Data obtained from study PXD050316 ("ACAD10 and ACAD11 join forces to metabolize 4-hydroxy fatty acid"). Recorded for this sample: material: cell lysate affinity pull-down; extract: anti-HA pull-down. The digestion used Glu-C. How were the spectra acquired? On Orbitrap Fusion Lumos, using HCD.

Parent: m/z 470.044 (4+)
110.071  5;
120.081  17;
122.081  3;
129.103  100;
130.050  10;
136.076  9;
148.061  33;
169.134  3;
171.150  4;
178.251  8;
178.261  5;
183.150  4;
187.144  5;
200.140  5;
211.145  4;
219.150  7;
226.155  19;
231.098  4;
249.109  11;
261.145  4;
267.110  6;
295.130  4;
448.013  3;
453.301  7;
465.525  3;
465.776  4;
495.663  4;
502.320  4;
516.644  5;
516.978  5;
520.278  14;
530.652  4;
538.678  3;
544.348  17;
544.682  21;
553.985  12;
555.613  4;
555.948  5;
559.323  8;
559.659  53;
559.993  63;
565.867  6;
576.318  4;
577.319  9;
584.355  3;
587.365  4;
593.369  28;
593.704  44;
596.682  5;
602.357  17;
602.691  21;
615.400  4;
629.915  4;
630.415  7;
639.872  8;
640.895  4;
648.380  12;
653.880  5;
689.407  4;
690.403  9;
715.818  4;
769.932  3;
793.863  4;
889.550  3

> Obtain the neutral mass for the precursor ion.
By the relation M = (m/z − 1.00728) × 4, M is 1876.147 Da.

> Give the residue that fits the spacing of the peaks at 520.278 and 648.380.
Gap of 128.102 observed, consistent with residue mass 128.095 for lysine (K).

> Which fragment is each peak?
y1 (148.061), y2 (295.130), y4 (520.278), y5 (648.380), y7 (889.550), y13³⁺ (544.348), y14³⁺ (593.369), b4 (502.320), b5 (630.415), b10²⁺ (615.400), b11³⁺ (453.301), y1-H2O (130.050), a2 (219.150), immonium F (120.081), y13³⁺ iso1 (544.682), y14³⁺ iso1 (593.704)

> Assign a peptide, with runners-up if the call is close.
{"VFVRKVKMLKKPKFE": "high"}

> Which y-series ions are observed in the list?
y1, y2, y4, y5, y7, y13 and y14.

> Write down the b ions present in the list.
b4, b5, b10 and b11.

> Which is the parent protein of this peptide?
Small ribosomal subunit protein eS1 (RPS3A, P61247), residues 210 to 224.

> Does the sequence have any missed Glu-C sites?
No site was missed.